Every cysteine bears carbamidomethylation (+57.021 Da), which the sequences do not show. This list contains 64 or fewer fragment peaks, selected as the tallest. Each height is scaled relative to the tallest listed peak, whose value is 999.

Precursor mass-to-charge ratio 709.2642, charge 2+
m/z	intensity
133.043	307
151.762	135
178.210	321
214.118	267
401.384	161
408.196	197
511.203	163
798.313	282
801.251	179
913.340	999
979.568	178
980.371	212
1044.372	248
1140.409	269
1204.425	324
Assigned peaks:
408.196  y3 +TCK
798.313  y6 +NEM(+15.99)
913.340  y7 +D
1044.372  y8 +M
1204.425  y9 +C
214.118  b2 +VN
1140.409  y9-CH4SO
133.043  immonium C(cam)
Peptide matches:
1. VNCMDNEM(+15.99)TCK (confident)
Modifications: oxidation on M8
Calculated monoisotopic mass: 1416.5142 Da
Matched intensity: 68%
Bonds covered: 5 of 10
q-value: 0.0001
Order taken from the database: V1-N2, N6-M8, T9-K11

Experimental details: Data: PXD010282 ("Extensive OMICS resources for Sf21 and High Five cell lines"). Species in the dataset: Spodoptera frugiperda and Trichoplusia ni. Sample conditions: strain: High Five; material: cells; extract: tryptic peptides, high pH reversed-phase prefractionated; method: MaxQuant Andromeda peak list, HCD FTMS. Protein cleavage by trypsin. Processing: isotope clusters collapsed and converted to charge 1; other peaks left as measured.